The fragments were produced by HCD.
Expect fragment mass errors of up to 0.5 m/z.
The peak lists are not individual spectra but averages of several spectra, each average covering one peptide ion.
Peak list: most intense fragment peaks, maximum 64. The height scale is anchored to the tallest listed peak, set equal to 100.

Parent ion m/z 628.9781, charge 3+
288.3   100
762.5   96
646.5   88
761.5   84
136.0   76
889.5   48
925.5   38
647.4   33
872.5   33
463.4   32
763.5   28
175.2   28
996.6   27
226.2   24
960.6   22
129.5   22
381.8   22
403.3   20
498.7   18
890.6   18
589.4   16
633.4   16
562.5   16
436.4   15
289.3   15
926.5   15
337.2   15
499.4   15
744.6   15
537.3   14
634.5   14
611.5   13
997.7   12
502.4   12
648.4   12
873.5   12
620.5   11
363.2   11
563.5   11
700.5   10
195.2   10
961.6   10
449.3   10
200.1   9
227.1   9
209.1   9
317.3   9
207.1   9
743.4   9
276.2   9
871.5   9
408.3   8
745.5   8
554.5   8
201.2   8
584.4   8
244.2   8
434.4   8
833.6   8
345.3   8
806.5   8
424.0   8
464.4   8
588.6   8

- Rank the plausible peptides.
  KPHGAAAEYAQDGSVDLR
Estimated probability: 99%

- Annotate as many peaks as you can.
  imm. Y = 136.0; y1 = 175.2; b2 = 226.2; y2 = 288.3; b7(2+) = 317.3; b3-H2O = 345.3; b3 = 363.2; y3 = 403.3; b9(2+) = 463.4; y4 = 502.4; y10(2+) or b6 = 562.5; y5 = 589.4; b12-H2O(2+) = 611.5; b12(2+) = 620.5; b7 = 633.4; y6 = 646.5; y6 M+1 = 647.4; y7-H2O = 743.4; y7 = 761.5; b8 = 762.5; b8 M+1 = 763.5; y8-H2O = 871.5; y8-NH3 = 872.5; y8-NH3 M+1 = 873.5; y8 = 889.5; y8 M+1 = 890.6; b9 = 925.5; b9 M+1 = 926.5; y9 = 960.6; y9 M+1 = 961.6; b10 = 996.6; b10 M+1 = 997.7

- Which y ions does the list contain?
  y1, y2, y3, y4, y5, y6, y7, y8 and y9.

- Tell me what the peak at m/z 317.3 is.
  m/z 317.3 is b7(2+): the first 7 residues (KPHGAAA), charge 2+.

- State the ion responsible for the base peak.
  That peak, m/z 288.3, is y2: the last 2 residues (LR), charge 1+.

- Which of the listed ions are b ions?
  b2, b3, b7, b8, b9, b10 and b12.